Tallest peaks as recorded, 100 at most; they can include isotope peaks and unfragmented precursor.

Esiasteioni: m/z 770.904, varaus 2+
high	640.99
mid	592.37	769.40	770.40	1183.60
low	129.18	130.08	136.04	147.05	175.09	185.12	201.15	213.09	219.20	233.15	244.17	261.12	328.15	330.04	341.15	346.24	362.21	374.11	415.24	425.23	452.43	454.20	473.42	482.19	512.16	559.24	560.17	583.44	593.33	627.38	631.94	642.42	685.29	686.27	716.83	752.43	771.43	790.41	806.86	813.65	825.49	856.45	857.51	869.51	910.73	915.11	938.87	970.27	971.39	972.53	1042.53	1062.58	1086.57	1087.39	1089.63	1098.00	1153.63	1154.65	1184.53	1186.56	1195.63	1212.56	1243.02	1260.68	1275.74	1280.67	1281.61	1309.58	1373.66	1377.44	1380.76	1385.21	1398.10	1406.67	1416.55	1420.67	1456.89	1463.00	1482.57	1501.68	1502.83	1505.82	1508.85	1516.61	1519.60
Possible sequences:
- LFPPDDSPLPVTSR (prob. 0.99)
Mods: none
Matched intensity: 58%
Backbone bonds with an ion: 6 of 13
Neutral mass: 1539.793 Da
Order taken from the database: L1-F2, S7-L9, P10-S13
Marked peaks:
y1: 175.09
y5: 559.24
y8: 856.45
y10: 1086.57
y11: 1183.60
y11++: 592.37
y12: 1280.67
y12++: 640.99
b2: 261.12
y3-NH3: 346.24
y12-H2O++: 631.94
a2: 233.15
y8 iso1: 857.51
y10 iso1: 1087.39
y11 iso1: 1184.53
y12 iso1: 1281.61

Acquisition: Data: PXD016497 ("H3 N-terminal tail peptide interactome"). The sample was prepared from Xenopus laevis. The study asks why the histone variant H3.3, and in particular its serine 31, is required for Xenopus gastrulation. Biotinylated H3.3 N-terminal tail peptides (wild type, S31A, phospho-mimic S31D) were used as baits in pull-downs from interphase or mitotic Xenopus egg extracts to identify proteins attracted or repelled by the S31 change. Sample details: material: egg extract; extract: biotinylated H3.3 N-terminal tail peptide pull-down, streptavidin beads. Protease used: trypsin. The measurements used Orbitrap Fusion as the mass spectrometer and HCD for fragmentation. Fragment m/z values are accurate only to about 0.5.